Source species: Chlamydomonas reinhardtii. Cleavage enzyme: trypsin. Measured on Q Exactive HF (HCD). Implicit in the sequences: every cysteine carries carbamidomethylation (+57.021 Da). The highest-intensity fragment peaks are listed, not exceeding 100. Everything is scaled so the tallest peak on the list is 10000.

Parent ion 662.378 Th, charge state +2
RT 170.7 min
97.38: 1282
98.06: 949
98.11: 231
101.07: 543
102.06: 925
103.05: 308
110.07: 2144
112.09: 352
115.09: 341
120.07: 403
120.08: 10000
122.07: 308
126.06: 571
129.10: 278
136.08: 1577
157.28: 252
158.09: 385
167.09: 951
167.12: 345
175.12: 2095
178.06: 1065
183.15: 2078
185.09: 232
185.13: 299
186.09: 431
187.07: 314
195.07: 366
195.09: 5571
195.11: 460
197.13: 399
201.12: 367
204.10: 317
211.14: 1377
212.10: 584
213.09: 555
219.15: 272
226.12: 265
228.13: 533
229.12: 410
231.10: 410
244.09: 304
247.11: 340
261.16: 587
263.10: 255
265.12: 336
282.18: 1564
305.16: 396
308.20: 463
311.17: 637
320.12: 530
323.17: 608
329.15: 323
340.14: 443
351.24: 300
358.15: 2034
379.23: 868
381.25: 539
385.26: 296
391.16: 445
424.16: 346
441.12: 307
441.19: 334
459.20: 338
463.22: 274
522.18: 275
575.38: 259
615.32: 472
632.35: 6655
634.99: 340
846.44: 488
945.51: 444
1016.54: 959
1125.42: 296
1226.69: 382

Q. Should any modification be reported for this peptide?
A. None.

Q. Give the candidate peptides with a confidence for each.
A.
- PPLAVVDPNVFR 99%

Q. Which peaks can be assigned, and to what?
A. 112.09 imm R-NH3 | 120.08 imm F | 158.09 y1-NH3 | 167.12 a2 | 175.12 y1 | 195.11 b2 | 282.18 int(PLA) | 305.16 y2-NH3 | 308.20 b3 | 311.17 int(PNV) | 351.24 a4 | 379.23 b4 | 381.25 int(PLAV) | 615.32 y5-NH3 | 632.35 y5 | 846.44 y7 | 945.51 y8 | 1016.54 y9 | 1226.69 y11

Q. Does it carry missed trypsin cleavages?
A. None.

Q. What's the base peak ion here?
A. Ion imm F is the peak at m/z 120.08: the immonium ion of phenylalanine.